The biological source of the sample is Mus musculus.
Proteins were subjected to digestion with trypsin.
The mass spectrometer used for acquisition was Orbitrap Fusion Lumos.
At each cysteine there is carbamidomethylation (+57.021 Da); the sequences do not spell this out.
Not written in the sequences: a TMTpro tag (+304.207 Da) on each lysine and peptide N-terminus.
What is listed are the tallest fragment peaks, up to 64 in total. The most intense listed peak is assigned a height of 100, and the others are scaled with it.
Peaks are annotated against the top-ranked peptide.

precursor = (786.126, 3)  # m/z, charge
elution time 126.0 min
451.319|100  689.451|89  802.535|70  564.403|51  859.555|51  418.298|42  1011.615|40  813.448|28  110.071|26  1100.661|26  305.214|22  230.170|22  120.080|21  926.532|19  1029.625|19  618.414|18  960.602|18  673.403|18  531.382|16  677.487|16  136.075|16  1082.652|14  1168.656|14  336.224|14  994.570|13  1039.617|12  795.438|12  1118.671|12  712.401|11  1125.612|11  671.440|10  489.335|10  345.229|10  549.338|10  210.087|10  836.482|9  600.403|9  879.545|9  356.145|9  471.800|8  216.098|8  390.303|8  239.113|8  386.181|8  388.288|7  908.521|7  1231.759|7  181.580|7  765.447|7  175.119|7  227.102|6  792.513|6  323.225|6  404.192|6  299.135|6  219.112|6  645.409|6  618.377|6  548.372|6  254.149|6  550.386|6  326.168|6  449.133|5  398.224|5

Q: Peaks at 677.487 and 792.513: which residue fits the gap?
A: The two peaks differ by 115.026; this matches aspartate (D), residue mass 115.027.

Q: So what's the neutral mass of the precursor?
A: By the relation M = (m/z − 1.00728) × 3, M is 2355.356 Da.

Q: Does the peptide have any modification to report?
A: No, none.

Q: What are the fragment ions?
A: 451.319 = y1+ | 689.451 = b4+ | 802.535 = b5+ | 564.403 = y2+ | 859.555 = b6+ | 418.298 = b1+ | 1100.661 = b9-H2O+ | 305.214 = tag ion | 1029.625 = b8-H2O+ | 618.414 = b3+ | 960.602 = b7+ | 531.382 = b2+ | 677.487 = y3+ | 994.570 = y6+ | 1118.671 = b9+ | 1125.612 = y7+ | 671.440 = b4-H2O+ | 600.403 = b3-H2O+ | 879.545 = y5+ | 390.303 = a1+ | 1231.759 = b10+ | 792.513 = y4+ | 449.133 = internal MDSD

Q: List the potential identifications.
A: LLSAIGTSAIMDSDLLK - 0.99